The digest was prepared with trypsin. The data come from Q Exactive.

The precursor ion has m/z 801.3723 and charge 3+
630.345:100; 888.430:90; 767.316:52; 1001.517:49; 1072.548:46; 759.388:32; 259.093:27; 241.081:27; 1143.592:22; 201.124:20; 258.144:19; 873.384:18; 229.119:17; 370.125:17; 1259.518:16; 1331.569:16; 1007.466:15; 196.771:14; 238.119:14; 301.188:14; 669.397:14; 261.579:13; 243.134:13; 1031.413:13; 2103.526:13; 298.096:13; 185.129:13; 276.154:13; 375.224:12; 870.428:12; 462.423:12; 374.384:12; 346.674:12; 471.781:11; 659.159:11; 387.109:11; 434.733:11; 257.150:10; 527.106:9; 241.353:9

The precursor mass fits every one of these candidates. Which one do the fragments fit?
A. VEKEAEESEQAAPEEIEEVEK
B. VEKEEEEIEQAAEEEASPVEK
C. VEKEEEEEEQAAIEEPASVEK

Select C (VEKEEEEEEQAAIEEPASVEK). Matched b and y ions: 3 for A, 7 for B and 11 for C.

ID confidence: very high
Fragment ions: 276.154: y2, 375.224: y3, 630.345: y6, 759.388: y7, 888.430: y8, 1001.517: y9, 1072.548: y10, 1143.592: y11, 229.119: b2, 873.384: b7, 1259.518: b10, 258.144: y2-H2O, 870.428: y8-H2O, 201.124: a2, 185.129: internal AI, 241.081: internal EE-H2O, 243.134: internal IE, 259.093: internal EE